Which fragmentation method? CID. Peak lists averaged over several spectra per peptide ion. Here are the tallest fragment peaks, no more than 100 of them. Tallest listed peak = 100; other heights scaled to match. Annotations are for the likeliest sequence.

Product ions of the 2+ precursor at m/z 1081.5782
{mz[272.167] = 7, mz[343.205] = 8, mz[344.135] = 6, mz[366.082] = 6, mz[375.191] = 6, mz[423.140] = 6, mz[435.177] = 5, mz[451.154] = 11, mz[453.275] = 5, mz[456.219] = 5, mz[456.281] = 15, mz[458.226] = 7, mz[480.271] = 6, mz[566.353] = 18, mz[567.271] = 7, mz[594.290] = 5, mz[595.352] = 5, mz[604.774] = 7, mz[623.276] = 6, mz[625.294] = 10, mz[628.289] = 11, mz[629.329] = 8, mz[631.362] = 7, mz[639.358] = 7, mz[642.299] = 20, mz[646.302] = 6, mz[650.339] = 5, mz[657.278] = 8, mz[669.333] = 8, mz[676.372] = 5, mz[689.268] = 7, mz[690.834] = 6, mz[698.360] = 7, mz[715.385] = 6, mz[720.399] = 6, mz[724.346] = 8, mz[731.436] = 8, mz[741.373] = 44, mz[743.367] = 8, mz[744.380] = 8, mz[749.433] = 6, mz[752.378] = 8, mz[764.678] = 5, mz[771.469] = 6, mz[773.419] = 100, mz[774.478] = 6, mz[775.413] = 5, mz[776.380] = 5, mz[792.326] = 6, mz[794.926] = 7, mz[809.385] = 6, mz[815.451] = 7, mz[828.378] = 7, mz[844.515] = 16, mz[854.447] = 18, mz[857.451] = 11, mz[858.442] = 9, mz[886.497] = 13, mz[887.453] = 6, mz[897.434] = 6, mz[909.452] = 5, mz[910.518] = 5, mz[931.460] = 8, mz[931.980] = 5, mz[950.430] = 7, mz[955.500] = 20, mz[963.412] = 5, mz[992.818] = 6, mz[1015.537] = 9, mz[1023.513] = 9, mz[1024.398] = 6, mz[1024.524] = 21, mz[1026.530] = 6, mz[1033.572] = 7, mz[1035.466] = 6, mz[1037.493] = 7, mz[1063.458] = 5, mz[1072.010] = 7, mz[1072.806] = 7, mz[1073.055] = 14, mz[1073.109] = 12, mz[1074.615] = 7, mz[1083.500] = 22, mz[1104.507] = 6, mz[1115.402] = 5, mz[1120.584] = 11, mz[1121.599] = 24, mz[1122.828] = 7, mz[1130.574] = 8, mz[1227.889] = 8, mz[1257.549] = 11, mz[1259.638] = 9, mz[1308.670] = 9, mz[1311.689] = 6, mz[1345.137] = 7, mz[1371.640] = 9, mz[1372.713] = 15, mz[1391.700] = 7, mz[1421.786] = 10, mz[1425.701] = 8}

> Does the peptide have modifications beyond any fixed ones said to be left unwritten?
No reportable modification.

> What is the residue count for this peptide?
Its length is 20 residues.

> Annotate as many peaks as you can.
* 272.167 = y2+
* 343.205 = y3+
* 344.135 = b3+
* 456.281 = y4+
* 625.294 = b6-NH3+
* 642.299 = b6+
* 676.372 = y6+
* 724.346 = b7-NH3+
* 741.373 = b7+
* 752.378 = y14-NH3++
* 773.419 = y7+
* 854.447 = b8+
* 886.497 = y8+
* 955.500 = b9+
* 1024.524 = b10-H2O+
* 1033.572 = y9+
* 1073.055 = precursor-NH3++
* 1120.584 = y10+
* 1259.638 = b12-NH3+
* 1308.670 = y12+
* 1372.713 = b13-NH3+
* 1421.786 = y13+

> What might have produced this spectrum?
{"EDVINAVITSSFIPGYLAPR": "98%"}